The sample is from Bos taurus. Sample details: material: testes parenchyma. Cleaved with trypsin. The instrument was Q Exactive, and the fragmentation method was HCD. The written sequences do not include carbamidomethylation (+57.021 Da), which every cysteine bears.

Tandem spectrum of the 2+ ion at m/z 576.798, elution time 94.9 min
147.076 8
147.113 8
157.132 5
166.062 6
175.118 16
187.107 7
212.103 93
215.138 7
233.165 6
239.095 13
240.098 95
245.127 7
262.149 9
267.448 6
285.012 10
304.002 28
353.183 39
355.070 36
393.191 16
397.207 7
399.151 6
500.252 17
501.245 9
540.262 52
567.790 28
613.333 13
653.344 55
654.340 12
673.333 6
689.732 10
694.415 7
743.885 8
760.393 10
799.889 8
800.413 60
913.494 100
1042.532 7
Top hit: QE[-18.0106]LFLFMSR (strong)
Modified residues: dehydration on E2 | Chemical formula: C54H81N13O13S | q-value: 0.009 | Taxon: Bos taurus | Measured neutral mass: 1151.581 Da | Order not shown by the fragments: Q1-E2
Annotation:
175.118 → y1
212.103 → a2
240.098 → b2
245.127 → y2-17
262.149 → y2
353.183 → b3
393.191 → y3
500.252 → b4
540.262 → y4
567.790 → parent-18^2
613.333 → b5
653.344 → y5
760.393 → b6
800.413 → y6
913.494 → y7